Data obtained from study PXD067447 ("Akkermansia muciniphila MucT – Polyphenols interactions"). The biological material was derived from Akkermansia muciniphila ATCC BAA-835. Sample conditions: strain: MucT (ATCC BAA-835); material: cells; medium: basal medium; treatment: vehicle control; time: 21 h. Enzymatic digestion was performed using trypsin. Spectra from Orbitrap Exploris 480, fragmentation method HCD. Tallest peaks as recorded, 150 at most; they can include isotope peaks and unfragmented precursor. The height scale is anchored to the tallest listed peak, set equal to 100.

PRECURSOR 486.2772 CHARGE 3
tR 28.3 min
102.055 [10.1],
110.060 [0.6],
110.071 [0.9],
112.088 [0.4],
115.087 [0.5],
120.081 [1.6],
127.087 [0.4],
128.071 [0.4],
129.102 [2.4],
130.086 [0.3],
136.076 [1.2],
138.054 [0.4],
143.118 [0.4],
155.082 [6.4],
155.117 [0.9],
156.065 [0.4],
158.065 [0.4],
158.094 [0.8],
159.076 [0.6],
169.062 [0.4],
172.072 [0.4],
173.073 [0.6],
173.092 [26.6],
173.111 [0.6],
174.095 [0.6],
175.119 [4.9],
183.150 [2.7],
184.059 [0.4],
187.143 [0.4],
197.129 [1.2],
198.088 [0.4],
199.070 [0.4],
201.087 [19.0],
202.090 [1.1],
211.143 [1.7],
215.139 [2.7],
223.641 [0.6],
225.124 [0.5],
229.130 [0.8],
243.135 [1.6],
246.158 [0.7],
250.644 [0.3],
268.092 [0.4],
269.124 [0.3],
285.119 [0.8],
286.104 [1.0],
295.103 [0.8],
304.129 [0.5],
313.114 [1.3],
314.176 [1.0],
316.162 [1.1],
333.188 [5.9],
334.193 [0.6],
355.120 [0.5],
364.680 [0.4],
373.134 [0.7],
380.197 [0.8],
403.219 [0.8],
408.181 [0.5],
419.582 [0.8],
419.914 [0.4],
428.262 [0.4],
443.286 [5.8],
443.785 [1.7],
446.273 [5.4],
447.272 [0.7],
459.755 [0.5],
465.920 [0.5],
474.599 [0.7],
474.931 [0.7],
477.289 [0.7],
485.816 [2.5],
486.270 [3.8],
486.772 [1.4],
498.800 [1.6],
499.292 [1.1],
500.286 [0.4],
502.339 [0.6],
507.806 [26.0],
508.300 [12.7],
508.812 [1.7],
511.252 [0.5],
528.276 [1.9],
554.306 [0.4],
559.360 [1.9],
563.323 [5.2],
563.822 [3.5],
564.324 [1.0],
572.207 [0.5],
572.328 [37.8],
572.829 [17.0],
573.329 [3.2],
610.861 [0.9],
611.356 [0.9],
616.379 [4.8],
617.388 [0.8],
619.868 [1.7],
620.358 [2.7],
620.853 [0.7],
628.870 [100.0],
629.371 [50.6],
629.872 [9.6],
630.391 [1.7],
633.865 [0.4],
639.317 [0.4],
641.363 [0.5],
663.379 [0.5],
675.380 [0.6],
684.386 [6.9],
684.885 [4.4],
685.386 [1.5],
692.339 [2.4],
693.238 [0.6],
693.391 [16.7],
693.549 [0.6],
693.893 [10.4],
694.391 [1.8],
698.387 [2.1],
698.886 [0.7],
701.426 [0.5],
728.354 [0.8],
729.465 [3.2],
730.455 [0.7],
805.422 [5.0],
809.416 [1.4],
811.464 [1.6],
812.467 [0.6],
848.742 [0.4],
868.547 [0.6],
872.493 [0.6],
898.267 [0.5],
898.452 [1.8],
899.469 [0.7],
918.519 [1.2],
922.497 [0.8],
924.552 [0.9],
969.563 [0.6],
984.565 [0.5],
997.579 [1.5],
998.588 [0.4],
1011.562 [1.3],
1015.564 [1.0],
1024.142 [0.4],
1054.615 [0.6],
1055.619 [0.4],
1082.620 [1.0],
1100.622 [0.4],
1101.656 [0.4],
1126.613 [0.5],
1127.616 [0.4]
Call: AELEERLGLLSAR
Match confidence: 99%
Not ruled out: n/a
Modifications: none
Formula: C62H109N19O21
Matched intensity: 81%
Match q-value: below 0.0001
Organism: Akkermansia muciniphila
Measured neutral mass: 1455.810 Da
Residues whose order the peaks leave open: none
Peak assignments: {"102.055": "imm. E", "112.088": "imm. R-NH3", "158.094": "y1-NH3", "159.076": "internal SA", "173.092": "a2", "174.095": "a2 13C", "175.119": "y1", "201.087": "b2", "202.090": "b2 13C", "215.139": "internal EL-CO", "223.641": "y4 2+", "225.124": "internal EL-H2O", "229.130": "y2-NH3", "243.135": "internal EL", "246.158": "y2", "316.162": "y3-NH3", "333.188": "y3", "334.193": "y3 13C", "364.680": "b6 2+", "419.582": "y11 3+", "419.914": "y11 3+ 13C", "428.262": "y4-H2O", "443.286": "y8 2+", "443.785": "y8 2+ 13C", "446.273": "y4", "447.272": "y4 13C", "498.800": "y9-H2O 2+", "499.292": "y9-NH3 2+", "507.806": "y9 2+", "528.276": "internal LEER", "554.306": "b10-NH3 2+", "559.360": "y5", "563.323": "y10-H2O 2+", "563.822": "y10-H2O 2+ 13C", "564.324": "y10-H2O 2+ 13C2", "572.328": "y10 2+", "572.829": "y10 2+ 13C", "573.329": "y10 2+ 13C2", "616.379": "y6", "617.388": "y6 13C", "619.868": "y11-H2O 2+", "620.358": "y11-NH3 2+", "628.870": "y11 2+", "629.371": "y11 2+ 13C", "629.872": "y11 2+ 13C2", "684.386": "y12-H2O 2+", "684.885": "y12-H2O 2+ 13C", "685.386": "y12-H2O 2+ 13C2", "693.391": "y12 2+", "693.893": "y12 2+ 13C", "694.391": "y12 2+ 13C2", "728.354": "b6", "729.465": "y7", "997.579": "y9-NH3", "998.588": "y9-NH3 13C", "1126.613": "y10-NH3", "1127.616": "y10-NH3 13C"}